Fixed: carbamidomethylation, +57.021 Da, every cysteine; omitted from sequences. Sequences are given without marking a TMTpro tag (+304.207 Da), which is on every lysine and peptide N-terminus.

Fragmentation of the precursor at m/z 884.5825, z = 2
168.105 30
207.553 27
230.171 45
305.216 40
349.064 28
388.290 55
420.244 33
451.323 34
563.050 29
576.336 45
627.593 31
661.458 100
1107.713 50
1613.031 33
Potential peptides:
1. DGVVKPLK (confidence 95%)
Mods: only the fixed ones; Chemical formula: C63[13C]21H145N13[15N]6O20; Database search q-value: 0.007; Protein: Fatty acid synthase (Fasn, P19096); Location: 1813-1820; Protein's organism: Mus musculus
Identified fragments:
305.216 → whole tag
420.244 → b1
451.323 → y1
576.336 → b3
661.458 → y3
1107.713 → b5

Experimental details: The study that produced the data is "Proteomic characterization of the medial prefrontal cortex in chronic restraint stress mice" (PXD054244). The sample was taken from Mus musculus. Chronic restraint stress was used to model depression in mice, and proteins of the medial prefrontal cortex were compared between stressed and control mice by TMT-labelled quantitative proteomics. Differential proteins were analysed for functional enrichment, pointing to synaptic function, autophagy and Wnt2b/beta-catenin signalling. Conditions of this sample: material: medial prefrontal cortex. Peptides were produced with trypsin as the protease. The peptides were measured on Orbitrap Fusion Lumos.